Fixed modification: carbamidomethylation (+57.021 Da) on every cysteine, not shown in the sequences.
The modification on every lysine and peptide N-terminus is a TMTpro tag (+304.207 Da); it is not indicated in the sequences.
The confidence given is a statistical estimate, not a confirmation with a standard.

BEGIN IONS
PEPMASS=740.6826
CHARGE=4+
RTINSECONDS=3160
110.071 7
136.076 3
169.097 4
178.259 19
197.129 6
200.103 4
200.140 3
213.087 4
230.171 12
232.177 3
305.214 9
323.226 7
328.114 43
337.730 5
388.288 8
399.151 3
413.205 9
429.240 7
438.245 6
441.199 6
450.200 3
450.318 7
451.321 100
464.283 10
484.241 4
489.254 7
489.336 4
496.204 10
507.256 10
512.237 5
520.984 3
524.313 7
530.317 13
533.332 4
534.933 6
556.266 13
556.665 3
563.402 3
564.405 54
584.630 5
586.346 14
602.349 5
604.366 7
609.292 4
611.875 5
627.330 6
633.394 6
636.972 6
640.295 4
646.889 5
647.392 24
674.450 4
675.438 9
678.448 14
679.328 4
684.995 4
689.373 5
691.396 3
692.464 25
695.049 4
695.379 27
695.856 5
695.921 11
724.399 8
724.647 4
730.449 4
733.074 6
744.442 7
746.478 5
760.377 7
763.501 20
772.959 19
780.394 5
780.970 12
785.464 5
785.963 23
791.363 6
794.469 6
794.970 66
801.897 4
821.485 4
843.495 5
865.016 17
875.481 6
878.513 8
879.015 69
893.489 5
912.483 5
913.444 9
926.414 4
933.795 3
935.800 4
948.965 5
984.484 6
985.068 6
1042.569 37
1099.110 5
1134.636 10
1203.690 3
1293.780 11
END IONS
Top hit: KREEAAPPTPAPDDLAQLK, probability 99%
PTMs: only the fixed ones | Error: +1.8 ppm | Explained intensity: 62% | Bond coverage: 12 of 18 | From protein: Protein LYRIC (Mtdh, Q80WJ7) | Position in protein: 88-106 | Organism: Mus musculus | Measured neutral mass: 2958.701 Da
Matched peaks: 451.321 (y1); 879.015 (b11^2+); 794.970 (b9^2+); 564.405 (y2); 328.114 (int(PDD)); 1042.569 (b14^2+); 695.379 (b14^3+); 692.464 (y3); 647.392 (b6^2+); 785.963 (b9-H2O^2+); 763.501 (y4); 586.346 (b11^3+); 530.317 (b9^3+); 1293.780 (b6); 695.921 (b7^2+); 464.283 (b7^3+); 1134.636 (b16^2+); 496.204 (int(PAPDD)); 675.438 (y3-NH3); 305.214 (tag ion); 744.442 (b8^2+); 733.074 (b15^3+); 441.199 (int(PDDL)); 512.237 (int(PDDLA)); 843.495 (b10^2+); 746.478 (y4-NH3); 1099.110 (b15^2+); 611.875 (b5^2+); 602.349 (y8^2+); 200.103 (int(AQ)); 169.097 (int(AP)); 213.087 (int(PD)); 640.295 (int(PDDLAQ)); 609.292 (int(PAPDDL)); 674.450 (y3-H2O); 1203.690 (y8); 399.151 (int(APDD))

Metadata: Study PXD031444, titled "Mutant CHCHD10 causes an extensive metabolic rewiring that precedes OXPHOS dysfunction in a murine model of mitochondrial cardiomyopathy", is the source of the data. The sample was sourced from Mus musculus. Experimental condition: material: heart. Digestion was done with trypsin. Instrument used: Orbitrap Fusion Lumos. Fragmentation used: HCD.